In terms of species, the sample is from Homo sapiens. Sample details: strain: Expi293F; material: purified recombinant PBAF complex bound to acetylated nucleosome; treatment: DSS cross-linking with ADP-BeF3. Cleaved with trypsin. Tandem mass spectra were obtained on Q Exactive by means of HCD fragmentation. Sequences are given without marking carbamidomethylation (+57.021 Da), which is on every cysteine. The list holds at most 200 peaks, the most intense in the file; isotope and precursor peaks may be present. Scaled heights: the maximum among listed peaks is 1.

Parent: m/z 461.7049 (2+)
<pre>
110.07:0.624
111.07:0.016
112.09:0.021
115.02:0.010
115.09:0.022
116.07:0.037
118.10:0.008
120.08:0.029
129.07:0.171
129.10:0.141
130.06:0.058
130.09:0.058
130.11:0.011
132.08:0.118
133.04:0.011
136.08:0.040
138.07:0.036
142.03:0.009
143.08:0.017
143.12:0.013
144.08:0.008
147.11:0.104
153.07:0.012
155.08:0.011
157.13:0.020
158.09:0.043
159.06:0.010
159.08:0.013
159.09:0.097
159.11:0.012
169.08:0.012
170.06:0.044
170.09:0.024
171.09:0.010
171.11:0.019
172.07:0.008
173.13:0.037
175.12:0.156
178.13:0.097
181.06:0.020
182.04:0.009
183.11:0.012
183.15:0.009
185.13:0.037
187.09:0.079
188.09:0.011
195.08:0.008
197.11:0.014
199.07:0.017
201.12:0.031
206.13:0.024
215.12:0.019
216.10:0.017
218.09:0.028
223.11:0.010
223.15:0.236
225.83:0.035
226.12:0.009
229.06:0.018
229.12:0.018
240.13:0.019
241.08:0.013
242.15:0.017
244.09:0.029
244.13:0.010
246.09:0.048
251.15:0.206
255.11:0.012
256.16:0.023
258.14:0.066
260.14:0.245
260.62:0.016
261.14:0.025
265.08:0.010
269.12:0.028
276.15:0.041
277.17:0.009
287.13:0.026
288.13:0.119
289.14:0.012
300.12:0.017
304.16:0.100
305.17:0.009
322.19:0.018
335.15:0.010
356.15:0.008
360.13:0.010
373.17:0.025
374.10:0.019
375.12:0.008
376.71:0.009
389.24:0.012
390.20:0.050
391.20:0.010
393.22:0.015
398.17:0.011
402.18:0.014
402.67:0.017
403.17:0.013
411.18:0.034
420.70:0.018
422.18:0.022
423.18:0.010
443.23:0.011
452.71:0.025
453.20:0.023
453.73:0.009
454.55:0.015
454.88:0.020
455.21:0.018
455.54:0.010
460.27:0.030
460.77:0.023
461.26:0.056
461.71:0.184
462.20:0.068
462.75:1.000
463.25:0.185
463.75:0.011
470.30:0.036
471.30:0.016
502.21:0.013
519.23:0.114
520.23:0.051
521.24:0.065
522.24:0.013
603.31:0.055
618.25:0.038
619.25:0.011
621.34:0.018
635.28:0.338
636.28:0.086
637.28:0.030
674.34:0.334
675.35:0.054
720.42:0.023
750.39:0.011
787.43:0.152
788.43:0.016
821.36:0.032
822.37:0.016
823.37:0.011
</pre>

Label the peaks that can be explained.
y1 +K 147.11; y2 +E 276.15; y3 +N 390.20; y4 +M 521.24; y5 +N 635.28; y6 +W 821.36; y6++ 411.18; b2 +TW 288.13; b3 +N 402.18; y1-H2O 129.10; y1-NH3 130.09; y2-H2O 258.14; y3-NH3 373.17; y5-NH3 618.25; y6-NH3++ 402.67; a2 260.14; prec-H2O++ 452.71; prec-NH3++ 453.20; prec++ 461.71; internal NMN 360.13; Imm-W 159.09; y1-H2O iso1 130.11; a2 iso1 261.14; b2 iso1 289.14; y3 iso1 391.20; y6-NH3++ iso1 403.17; prec++ iso1 462.20; y4 iso1 522.24; y5-NH3 iso1 619.25; y5 iso1 636.28; y5 iso2 637.28; y6 iso1 822.37; y6 iso2 823.37

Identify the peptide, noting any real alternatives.
1. TWNMNEK, 0.99

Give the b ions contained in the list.
b2 and b3.